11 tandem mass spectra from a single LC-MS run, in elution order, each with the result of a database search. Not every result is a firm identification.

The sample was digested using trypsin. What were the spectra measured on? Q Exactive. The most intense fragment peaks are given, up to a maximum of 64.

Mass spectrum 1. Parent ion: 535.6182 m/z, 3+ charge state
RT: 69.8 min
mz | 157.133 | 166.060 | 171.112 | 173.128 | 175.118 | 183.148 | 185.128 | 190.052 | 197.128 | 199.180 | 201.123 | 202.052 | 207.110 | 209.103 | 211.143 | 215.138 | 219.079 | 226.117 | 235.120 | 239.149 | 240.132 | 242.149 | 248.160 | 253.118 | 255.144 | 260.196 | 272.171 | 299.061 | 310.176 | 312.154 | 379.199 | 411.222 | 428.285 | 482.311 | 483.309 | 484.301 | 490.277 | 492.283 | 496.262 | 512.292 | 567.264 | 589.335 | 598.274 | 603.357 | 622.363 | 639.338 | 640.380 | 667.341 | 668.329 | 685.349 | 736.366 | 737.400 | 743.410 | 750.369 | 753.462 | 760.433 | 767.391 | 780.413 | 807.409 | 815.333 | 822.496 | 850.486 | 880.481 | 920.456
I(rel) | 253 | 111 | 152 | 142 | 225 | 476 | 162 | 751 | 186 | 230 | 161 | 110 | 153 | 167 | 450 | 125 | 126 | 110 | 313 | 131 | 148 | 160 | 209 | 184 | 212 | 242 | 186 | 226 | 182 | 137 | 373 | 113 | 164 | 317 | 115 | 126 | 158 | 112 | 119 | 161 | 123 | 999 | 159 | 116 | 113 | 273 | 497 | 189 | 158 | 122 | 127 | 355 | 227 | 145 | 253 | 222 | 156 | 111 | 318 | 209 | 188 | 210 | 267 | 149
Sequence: QKALEQ(deam)VAM(ox)PIMTK
Confidence: toss-up
Runners-up: QKALEQVAM(ox)PIMTK isolated at M+1 [long shot]; Q(deam)KALEQVAM(ox)PIMTK [long shot]
Measured neutral mass: 1603.833 Da
Matched peaks for the first candidate: 239.149 [b2-H2O], 240.132 [b2-NH3], 248.160 [y2], 379.199 [y3], 492.283 [y4], 589.335 [y5], 736.366 [y6], 743.410 [y7-CH4SO], 780.413 [b7-H2O], 807.409 [y7]

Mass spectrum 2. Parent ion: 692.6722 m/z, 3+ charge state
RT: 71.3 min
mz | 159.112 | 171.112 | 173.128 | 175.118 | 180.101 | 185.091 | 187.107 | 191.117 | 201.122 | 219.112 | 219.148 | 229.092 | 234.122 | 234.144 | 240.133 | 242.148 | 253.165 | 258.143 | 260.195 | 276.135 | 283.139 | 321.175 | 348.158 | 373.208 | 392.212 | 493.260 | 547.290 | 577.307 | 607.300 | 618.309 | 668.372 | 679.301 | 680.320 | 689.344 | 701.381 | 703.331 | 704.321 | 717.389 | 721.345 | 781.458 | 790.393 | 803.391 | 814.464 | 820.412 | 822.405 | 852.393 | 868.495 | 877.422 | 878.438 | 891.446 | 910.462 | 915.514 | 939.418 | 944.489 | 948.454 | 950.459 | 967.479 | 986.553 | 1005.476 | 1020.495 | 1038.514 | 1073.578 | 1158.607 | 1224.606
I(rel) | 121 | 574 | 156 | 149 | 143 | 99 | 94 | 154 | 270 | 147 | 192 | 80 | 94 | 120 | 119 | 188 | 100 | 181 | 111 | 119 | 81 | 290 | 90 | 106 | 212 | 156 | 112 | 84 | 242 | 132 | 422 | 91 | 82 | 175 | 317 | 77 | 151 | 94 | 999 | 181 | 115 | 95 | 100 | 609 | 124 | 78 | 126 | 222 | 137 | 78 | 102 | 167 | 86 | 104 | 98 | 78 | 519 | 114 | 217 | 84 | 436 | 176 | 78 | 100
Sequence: AVSIMKAC(triox)SVAFVNNTASSK
Confidence: toss-up
Measured neutral mass: 2074.995 Da
Matched peaks: 159.112 [internal VS-CO], 171.112 [b2], 173.128 [internal SI-CO], 187.107 [internal VS], 191.117 [internal AF-CO], 201.122 [internal SI], 219.112 [internal AF], 229.092 [internal NN], 234.144 [y2], 240.133 [b3-H2O], 258.143 [b3], 321.175 [y3], 392.212 [y4], 493.260 [y5], 607.300 [y6], 679.301 [y13-H2O^2], 703.331 [y7-H2O], 704.321 [y7-NH3], 721.345 [y7], 803.391 [y8-NH3], 820.412 [y8], 852.393 [b8], 939.418 [b9], 950.459 [y9-NH3], 967.479 [y9], 1224.606 [y12]

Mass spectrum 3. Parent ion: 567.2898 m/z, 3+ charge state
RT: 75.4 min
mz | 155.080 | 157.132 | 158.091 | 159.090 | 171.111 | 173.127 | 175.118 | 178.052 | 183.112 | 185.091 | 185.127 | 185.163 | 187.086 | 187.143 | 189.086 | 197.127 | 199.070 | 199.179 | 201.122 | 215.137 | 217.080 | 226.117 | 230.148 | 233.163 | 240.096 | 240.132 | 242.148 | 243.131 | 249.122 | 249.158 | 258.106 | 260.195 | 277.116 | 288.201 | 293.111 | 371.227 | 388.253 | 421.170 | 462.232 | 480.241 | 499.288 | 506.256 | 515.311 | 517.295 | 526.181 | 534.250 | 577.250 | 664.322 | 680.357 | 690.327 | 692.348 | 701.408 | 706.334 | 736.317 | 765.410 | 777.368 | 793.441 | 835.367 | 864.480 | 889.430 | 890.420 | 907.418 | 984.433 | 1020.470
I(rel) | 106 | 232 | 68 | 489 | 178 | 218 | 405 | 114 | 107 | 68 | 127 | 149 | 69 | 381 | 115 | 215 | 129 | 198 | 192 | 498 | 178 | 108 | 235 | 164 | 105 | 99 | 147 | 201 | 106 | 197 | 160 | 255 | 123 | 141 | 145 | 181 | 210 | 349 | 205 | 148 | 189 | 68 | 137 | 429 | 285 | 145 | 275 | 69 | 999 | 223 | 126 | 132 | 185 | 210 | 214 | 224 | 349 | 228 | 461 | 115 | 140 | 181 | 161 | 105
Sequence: KTYSPEEVSAM(ox)VLTK isolated at M+1
Confidence: toss-up
Measured neutral mass: 1698.848 Da (M+1 peak)
Matched peaks: 230.148 [b2], 462.232 [b4-H2O], 480.241 [b4], 701.408 [y7-CH4SO], 706.334 [b6], 765.410 [y7], 777.368 [y14-NH3^2], 864.480 [y8]

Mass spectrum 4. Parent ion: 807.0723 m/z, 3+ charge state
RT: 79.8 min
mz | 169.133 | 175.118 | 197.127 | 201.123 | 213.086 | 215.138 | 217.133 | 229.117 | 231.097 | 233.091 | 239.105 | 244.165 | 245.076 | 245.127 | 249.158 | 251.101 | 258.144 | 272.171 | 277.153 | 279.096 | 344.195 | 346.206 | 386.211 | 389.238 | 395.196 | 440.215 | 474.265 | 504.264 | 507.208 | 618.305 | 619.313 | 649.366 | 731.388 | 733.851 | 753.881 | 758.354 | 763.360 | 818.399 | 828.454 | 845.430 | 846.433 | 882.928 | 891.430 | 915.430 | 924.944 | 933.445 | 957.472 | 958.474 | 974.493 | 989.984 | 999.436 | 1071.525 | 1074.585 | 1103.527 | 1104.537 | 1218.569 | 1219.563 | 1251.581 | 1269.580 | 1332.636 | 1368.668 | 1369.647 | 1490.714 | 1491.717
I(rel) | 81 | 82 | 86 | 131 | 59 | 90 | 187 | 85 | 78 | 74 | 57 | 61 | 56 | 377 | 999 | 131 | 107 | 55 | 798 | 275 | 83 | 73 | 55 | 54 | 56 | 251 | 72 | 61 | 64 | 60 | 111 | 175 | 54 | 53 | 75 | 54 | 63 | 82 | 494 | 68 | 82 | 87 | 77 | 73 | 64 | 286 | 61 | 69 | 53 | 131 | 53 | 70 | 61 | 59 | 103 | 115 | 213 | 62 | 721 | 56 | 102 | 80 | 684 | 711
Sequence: YLYLTEDDYKALPEGTVQATK isolated at M+1
Confidence: likely
Measured neutral mass: 2418.195 Da (M+1 peak)
Matched peaks: 249.158 [a2], 258.144 [internal GTV], 277.153 [b2], 440.215 [b3], 818.399 [y15^2], 882.928 [y16^2], 924.944 [y17-NH3^2], 933.445 [y17^2], 989.984 [y18^2], 1071.525 [y19^2]

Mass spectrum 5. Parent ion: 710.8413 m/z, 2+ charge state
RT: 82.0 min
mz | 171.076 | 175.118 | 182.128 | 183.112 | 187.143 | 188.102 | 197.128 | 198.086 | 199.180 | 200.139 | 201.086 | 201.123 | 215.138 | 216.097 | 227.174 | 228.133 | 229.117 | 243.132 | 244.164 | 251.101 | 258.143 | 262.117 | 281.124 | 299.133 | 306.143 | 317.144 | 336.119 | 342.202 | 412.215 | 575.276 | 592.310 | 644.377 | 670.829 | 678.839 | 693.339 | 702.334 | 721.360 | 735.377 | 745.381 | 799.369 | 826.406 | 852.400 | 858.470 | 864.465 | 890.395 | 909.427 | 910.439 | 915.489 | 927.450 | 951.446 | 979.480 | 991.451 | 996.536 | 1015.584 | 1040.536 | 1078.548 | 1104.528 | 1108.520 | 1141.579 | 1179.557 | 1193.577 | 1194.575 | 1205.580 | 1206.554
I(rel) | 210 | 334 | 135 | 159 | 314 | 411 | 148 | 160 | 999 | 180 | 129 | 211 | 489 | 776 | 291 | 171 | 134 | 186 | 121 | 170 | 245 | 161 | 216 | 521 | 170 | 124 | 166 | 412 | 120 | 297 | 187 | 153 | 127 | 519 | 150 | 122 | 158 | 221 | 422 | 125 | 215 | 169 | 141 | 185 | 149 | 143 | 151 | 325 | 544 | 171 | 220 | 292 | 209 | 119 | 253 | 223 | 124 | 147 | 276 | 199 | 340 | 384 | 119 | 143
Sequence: NTTITGLEM(ox)FQK + a sodium ion in place of a proton (+21.982 Da) (site open)
Confidence: toss-up
Measured neutral mass: 1419.668 Da
Matched peaks: 188.102 [a2], 198.086 [b2-H2O], 216.097 [b2], 258.143 [y2-NH3], 299.133 [b3-H2O], 317.144 [b3], 412.215 [b4-H2O], 678.839 [prec-CH4SO^2], 702.334 [prec-NH3^2], 826.406 [y7-CH4SO], 852.400 [b8], 890.395 [y7], 927.450 [y8-CH4SO], 991.451 [y8], 1040.536 [y9-CH4SO], 1104.528 [y9], 1141.579 [y10-CH4SO], 1205.580 [y10]

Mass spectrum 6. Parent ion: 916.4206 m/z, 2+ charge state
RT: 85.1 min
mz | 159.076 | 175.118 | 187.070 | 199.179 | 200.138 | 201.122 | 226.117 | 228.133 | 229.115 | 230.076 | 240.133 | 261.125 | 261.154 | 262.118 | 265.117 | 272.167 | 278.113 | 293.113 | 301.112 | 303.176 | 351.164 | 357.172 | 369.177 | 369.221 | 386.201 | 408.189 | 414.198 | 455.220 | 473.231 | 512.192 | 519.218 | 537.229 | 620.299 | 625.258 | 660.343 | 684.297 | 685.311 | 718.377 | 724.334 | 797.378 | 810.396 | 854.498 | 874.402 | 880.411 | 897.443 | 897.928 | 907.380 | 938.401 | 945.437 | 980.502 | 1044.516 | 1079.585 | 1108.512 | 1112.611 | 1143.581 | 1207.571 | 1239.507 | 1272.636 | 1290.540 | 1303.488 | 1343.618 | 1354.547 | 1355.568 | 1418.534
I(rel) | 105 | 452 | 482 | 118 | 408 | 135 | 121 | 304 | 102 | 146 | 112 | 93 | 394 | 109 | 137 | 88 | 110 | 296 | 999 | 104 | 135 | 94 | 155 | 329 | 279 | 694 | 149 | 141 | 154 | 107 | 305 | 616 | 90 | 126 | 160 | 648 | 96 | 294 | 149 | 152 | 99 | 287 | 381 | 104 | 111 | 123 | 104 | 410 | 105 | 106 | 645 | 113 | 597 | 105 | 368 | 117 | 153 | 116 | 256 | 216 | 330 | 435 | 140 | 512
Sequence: YGFGAEVGISTSM(diox)MPPR
Confidence: long shot
Runners-up: YGFGAEVGISTSMM(diox)PPR [long shot]
The doubt is over which residue is modified.
Measured neutral mass: 1830.827 Da
Matched peaks for the first candidate: 175.118 [y1], 272.167 [y2], 369.221 [y3], 625.258 [b6], 724.334 [b7], 797.378 [y15-H2O^2], 938.401 [y8], 1108.512 [y10], 1207.571 [y11]

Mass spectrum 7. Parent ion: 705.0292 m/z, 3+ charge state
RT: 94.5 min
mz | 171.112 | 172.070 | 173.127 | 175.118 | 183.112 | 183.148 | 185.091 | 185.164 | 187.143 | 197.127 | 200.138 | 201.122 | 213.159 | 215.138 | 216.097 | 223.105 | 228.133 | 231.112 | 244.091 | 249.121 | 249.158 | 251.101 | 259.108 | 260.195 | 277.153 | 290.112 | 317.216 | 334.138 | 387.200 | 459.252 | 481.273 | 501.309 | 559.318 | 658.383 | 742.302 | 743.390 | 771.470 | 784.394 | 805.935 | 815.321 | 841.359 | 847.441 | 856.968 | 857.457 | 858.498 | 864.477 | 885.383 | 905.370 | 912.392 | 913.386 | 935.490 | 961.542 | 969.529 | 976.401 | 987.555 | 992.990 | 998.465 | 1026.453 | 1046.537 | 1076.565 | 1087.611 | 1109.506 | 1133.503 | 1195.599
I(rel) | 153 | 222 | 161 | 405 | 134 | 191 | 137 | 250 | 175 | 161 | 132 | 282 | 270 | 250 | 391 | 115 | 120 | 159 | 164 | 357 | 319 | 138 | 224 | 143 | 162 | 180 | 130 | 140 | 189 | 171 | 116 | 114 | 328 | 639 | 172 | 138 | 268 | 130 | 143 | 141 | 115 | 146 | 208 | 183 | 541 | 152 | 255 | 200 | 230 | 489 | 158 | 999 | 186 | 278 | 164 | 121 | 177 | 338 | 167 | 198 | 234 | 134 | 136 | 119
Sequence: no peptide assigned
Measured neutral mass: 2112.066 Da

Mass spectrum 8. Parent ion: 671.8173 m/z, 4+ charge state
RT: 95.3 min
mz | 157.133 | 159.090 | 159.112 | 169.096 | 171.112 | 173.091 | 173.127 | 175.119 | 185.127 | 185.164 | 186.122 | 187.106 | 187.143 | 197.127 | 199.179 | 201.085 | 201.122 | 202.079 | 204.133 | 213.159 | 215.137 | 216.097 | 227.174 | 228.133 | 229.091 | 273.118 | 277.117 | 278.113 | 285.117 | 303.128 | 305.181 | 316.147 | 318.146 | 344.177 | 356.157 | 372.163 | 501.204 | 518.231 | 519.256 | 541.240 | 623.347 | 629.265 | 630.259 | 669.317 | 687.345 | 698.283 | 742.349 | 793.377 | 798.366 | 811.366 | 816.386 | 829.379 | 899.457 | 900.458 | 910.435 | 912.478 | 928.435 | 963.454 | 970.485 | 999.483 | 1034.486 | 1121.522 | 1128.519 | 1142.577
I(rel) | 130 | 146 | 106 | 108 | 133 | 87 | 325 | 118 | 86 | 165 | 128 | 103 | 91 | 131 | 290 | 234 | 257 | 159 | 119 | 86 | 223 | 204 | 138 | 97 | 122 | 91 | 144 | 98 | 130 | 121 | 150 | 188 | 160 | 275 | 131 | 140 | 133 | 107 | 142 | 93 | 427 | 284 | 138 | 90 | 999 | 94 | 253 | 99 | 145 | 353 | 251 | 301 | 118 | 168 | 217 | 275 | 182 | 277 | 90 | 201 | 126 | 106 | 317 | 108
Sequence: AYHEQLSVAEITN(deam)AVFEPASM(ox)MTK
Confidence: toss-up
Runners-up: AYHEQLSVAEITNAVFEPASMM(ox)TK isolated at M+1 [long shot]
Measured neutral mass: 2683.240 Da
Matched peaks for the first candidate: 344.177 [internal EIT], 372.163 [b3], 501.204 [b4], 629.265 [b5], 742.349 [b6], 811.366 [b7-H2O], 829.379 [b7], 910.435 [b8-H2O], 928.435 [b8], 999.483 [b9], 1128.519 [b10]

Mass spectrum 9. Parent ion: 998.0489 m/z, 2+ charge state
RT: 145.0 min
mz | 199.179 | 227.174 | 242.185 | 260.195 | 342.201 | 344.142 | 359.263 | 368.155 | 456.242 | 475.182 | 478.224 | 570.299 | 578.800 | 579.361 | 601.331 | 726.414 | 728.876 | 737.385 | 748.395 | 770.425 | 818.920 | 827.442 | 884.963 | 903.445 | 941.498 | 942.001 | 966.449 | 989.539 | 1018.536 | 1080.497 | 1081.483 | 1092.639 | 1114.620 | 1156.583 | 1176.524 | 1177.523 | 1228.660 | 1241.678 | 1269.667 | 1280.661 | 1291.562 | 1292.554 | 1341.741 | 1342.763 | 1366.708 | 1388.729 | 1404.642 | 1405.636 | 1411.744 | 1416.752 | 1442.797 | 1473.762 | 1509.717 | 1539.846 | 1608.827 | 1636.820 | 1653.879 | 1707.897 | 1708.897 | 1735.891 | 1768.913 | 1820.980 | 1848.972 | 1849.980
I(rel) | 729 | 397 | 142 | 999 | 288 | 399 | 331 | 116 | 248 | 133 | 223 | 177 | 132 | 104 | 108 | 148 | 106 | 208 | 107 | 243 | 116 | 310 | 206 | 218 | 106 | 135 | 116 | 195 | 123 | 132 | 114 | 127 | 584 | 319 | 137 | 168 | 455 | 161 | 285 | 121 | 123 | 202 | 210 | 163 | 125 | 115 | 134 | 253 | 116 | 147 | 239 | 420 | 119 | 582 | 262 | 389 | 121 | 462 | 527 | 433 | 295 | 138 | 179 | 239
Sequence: unknown
Measured neutral mass: 1994.083 Da

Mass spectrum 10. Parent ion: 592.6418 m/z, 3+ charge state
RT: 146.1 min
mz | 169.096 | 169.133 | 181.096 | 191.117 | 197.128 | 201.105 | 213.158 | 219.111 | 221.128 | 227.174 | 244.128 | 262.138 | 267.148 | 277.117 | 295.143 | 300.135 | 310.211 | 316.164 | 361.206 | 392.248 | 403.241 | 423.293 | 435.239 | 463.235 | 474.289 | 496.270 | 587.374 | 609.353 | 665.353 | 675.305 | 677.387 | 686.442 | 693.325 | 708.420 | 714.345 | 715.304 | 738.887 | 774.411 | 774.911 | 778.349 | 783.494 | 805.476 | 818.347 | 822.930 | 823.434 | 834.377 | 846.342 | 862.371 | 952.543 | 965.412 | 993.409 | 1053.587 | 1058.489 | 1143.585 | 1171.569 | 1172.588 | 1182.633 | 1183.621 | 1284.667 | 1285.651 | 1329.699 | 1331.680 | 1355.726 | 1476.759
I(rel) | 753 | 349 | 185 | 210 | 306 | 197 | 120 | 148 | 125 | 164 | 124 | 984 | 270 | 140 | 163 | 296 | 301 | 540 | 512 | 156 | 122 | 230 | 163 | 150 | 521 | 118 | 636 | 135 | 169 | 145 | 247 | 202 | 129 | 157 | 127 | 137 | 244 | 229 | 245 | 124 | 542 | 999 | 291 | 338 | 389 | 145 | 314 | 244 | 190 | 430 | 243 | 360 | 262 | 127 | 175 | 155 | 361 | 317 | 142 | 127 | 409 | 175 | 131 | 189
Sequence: MPAFFETFPVILVDK plus a sodium ion in place of a proton (+21.982 Da), site not determined
Confidence: very likely
Measured neutral mass: 1774.904 Da
Matched peaks: 201.105 [a2], 244.128 [y2-H2O], 262.138 [y2], 300.135 [b3], 310.211 [internal PVI], 316.164 [internal PAF], 361.206 [y3], 392.248 [y7^2], 423.293 [internal PVIL], 474.289 [y4], 587.374 [y5], 665.353 [y11^2], 686.442 [y6], 715.304 [internal PAFFE(na)T], 738.887 [y12^2], 774.411 [y13^2], 774.911 [y13^2 isotope], 783.494 [y7], 818.347 [a7], 822.930 [y14^2], 823.434 [y14^2 isotope], 846.342 [b7], 965.412 [a8], 993.409 [b8], 1182.633 [y10], 1329.699 [y11], 1476.759 [y12]

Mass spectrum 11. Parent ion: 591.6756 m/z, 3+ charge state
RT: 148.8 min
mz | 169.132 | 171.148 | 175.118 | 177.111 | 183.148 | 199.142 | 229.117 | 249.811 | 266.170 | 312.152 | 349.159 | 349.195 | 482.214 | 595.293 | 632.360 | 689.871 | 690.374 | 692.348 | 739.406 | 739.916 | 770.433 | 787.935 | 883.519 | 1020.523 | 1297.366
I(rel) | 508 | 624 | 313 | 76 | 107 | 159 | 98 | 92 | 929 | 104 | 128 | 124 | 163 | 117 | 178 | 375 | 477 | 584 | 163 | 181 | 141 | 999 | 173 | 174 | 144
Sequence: VVPVDLLPLIPLFC(cam)R + a sodium ion in place of a proton (+21.982 Da) (site open)
Confidence: very likely
Measured neutral mass: 1772.005 Da
Matched peaks: 171.148 [a2], 175.118 [y1], 199.142 [b2], 482.214 [y3], 595.293 [y4], 689.871 [y11^2], 690.374 [y11^2 isotope], 692.348 [y5], 739.406 [y12^2], 787.935 [y13^2]